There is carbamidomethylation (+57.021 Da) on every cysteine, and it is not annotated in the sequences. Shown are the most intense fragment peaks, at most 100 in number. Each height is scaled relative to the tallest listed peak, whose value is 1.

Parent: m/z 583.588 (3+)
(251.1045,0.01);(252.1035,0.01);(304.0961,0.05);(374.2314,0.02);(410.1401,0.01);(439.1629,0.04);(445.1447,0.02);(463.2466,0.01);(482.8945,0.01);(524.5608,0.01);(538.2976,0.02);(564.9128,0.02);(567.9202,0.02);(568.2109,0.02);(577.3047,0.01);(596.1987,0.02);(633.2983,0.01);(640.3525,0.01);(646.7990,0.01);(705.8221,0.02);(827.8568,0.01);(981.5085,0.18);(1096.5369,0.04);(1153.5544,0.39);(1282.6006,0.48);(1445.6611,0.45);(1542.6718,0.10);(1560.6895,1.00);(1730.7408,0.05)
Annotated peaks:
y4 538.2976
y8 981.5085
y9 1096.5369
y10 1153.5544
y11 1282.6006
y12 1445.6611
y13 1560.6895
b3 304.0961
b5 596.1987
y13-H2O 1542.6718
int(MDY) 410.1401
Possible identities:
  GMDYEGDGRETYLSR (high, 99%)
Mods: none | Chemical formula: C72H109N21O28S | Theoretical neutral mass: 1747.7472 Da | Bonds covered: 7 of 14 | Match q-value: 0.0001 | Protein match: TonB-dependent receptor (CCNA_00858, A0A0H3C6P3) | Residues: 272-286 | Organism: Caulobacter vibrioides | Stretches of unproven order: G1-M2, G8-T11, Y12-R15

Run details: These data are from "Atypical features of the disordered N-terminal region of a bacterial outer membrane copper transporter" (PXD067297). The sample comes from Caulobacter vibrioides NA1000. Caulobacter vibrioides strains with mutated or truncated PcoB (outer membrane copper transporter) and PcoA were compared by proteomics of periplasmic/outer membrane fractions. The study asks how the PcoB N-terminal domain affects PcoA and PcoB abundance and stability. Experimental condition: strain: NA1000; medium: PYE. Digestion enzyme: trypsin. The mass spectrometer was timsTOF Pro.